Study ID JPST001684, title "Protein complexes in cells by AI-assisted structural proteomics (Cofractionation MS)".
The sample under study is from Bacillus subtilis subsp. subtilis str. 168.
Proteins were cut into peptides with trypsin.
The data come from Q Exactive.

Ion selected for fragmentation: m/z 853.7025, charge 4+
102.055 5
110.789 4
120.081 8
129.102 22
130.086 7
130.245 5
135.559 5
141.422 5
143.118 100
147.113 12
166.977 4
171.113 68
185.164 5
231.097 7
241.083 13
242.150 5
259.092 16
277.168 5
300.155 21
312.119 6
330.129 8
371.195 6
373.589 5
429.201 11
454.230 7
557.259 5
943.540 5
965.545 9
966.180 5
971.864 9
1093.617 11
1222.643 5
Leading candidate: AVEEAGIEPVDRPEIDVEKIEKGESLIFTAK [low]
Annotated peaks: 147.113: y1, 965.545: y9, 1093.617: y10, 171.113: b2, 300.155: b3, 429.201: b4, 557.259: b6, 129.102: y1-H2O, 130.086: y1-NH3, 143.118: a2, 231.097: internal-EE-CO, 241.083: internal-EE-H2O, 242.150: internal-AGI, 259.092: internal-EE, 312.119: internal-EEA-H2O, 330.129: internal-EEA, 371.195: internal-EAGI, 102.055: immonium E, 120.081: immonium F